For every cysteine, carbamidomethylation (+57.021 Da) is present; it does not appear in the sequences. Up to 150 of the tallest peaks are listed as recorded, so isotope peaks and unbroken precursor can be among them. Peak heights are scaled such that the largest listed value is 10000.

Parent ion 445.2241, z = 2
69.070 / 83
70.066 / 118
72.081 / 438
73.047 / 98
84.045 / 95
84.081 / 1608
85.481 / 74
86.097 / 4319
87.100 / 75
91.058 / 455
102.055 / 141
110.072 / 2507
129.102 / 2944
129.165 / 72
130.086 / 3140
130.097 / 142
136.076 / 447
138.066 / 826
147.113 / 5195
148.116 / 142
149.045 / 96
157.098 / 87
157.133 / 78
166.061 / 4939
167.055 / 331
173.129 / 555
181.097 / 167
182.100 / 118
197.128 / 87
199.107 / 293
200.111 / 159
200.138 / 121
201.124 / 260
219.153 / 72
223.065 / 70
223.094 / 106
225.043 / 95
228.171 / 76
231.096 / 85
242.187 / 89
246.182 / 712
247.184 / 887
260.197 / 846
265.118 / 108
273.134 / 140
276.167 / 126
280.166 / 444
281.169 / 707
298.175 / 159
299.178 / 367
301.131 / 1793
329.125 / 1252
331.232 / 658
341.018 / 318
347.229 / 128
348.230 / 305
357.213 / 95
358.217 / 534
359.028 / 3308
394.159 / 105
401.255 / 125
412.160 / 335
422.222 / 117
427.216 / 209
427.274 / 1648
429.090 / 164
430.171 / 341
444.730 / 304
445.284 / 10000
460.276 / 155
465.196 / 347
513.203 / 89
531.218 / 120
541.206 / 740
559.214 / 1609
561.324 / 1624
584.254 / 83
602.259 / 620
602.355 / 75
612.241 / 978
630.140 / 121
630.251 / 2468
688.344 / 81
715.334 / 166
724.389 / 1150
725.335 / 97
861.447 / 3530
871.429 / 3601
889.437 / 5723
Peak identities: 147.11 y1 +K, 260.20 y2 +I, 331.23 y3 +A, 460.28 y4 +E, 561.32 y5 +T, 281.17 y5(2+), 724.39 y6 +Y, 166.06 b1 +[Formyl]-H, 329.13 b2 +Y, 430.17 b3 +T, 559.21 b4 +E, 630.25 b5 +A, 129.10 y1-H2O, 130.09 y1-NH3, 242.19 y2-H2O, 412.16 b3-H2O, 541.21 b4-H2O, 612.24 b5-H2O, 138.07 a1, 301.13 a2, 531.22 a4, 602.26 a5, 889.44 prec, 231.10 int(TE), 265.12 int(YT), 394.16 int(YTE), 465.20 int(YTEA), 84.05 immonium E-H2O, 84.08 immonium K-NH3, 86.10 immonium L/I, 102.06 immonium E, 110.07 immonium H, 136.08 immonium Y, 87.10 immonium L/I isotope, 148.12 y1 isotope
Proposed peptides:
* [Formyl]-HYTEAIK (confidence 0.90)
Mods: formylation on the N-terminus
Formula: C40H60N10O13
Matched intensity: 60%
Backbone bonds with an ion: 6 of 6
Neutral mass: 888.434 Da
Residues whose order the peaks leave open: none

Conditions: The sample was prepared from Arabidopsis thaliana. Sample conditions: strain: Col-0; material: root; treatment: biotin 150 µM, 1 h; extract: streptavidin pull-down of biotinylated proteins. Enzymatic digestion was performed using trypsin. Tandem mass spectra were obtained on Q Exactive HF. Processing: isotope clusters collapsed and converted to charge 1; other peaks left as measured.